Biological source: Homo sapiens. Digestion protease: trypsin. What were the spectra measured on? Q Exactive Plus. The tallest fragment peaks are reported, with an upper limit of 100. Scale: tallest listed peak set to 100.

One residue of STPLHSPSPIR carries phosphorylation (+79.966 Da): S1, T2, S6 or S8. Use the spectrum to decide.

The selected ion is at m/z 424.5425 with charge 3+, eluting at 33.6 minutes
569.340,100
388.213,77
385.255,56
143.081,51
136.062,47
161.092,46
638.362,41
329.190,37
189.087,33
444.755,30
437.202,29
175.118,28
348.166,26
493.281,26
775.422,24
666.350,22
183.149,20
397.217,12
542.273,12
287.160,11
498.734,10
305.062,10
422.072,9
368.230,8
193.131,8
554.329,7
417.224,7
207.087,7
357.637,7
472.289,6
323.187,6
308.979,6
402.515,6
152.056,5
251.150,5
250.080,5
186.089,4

The assignment to S6 agrees with y4 at 472.289 and y5 at 569.340, while the assignment to S8 does not. On the basis of b2 at 189.087, y7²⁺ at 437.202 and y9²⁺ at 542.273, the site that fits is S6, not T2. Looking at b2 at 189.087, y7²⁺ at 437.202 and y9²⁺ at 542.273, the match is with S6, not with S1. The modification lies on S6, hence STPLHS[Phospho]PSPIR.

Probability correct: 0.99
Explained peaks: [(161.092, "a2"), (175.118, "y1"), (189.087, "b2"), (193.131, "y3²⁺"), (251.150, "internal LH"), (305.062, "internal HS[Phospho]"), (368.230, "y3-NH3"), (385.255, "y3"), (388.213, "y7-H3PO4²⁺"), (437.202, "y7²⁺"), (444.755, "y8-H3PO4²⁺"), (472.289, "y4"), (493.281, "y9-H3PO4²⁺"), (542.273, "y9²⁺"), (569.340, "y5"), (638.362, "y6-H3PO4"), (775.422, "y7-H3PO4")]